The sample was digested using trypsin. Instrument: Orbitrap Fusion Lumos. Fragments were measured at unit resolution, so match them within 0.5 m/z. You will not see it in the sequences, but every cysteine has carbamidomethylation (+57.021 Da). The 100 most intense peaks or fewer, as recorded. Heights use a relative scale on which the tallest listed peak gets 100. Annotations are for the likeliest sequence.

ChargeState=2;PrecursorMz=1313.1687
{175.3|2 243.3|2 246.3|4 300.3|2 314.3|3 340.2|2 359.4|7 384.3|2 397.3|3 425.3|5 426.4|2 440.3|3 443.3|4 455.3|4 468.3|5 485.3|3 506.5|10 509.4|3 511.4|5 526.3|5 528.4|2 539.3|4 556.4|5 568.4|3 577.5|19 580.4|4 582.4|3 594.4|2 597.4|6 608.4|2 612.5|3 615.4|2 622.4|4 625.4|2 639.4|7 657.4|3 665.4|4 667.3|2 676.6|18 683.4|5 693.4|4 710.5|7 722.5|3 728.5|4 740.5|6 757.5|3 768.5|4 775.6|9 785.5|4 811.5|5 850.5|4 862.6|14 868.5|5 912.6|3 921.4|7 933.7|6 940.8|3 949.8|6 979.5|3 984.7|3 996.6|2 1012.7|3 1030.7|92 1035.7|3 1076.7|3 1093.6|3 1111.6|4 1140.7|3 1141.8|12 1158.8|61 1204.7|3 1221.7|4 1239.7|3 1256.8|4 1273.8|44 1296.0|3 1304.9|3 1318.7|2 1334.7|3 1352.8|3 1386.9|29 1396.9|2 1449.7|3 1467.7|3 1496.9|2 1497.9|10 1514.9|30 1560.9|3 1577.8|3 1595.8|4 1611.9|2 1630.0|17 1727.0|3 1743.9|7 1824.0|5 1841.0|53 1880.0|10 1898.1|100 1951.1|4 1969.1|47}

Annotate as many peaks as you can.
175.3 y1, 243.3 b2, 246.3 y2, 300.3 b3, 359.4 y3, 468.3 b5-NH3, 485.3 b5, 506.5 y4, 528.4 a6, 539.3 b6-NH3, 556.4 b6, 577.5 y5, 639.4 b7-H2O, 657.4 b7, 676.6 y6, 710.5 b8-H2O, 728.5 b8, 768.5 b9-NH3, 775.6 y7, 785.5 b9, 862.6 y8, 933.7 y9, 949.8 y18²⁺, 979.5 b11-NH3, 996.6 b11, 1012.7 y10-H2O, 1030.7 y10, 1035.7 y20²⁺, 1093.6 b12-H2O, 1111.6 b12, 1140.7 y11-H2O, 1141.8 y11-NH3, 1158.8 y11, 1221.7 b13-H2O, 1239.7 b13, 1273.8 y12, 1334.7 b14-H2O, 1352.8 b14, 1386.9 y13, 1449.7 b15-H2O, 1467.7 b15, 1496.9 y14-H2O, 1497.9 y14-NH3, 1514.9 y14, 1577.8 b16-H2O, 1595.8 b16, 1611.9 y15-H2O, 1630.0 y15, 1727.0 y16-NH3, 1743.9 y16, 1824.0 y17-NH3, 1841.0 y17, 1880.0 y18-H2O, 1898.1 y18, 1951.1 y19-H2O, 1969.1 y19

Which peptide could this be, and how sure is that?
IEGANATAGPNDQLDQPASVVAFLAR, 0.99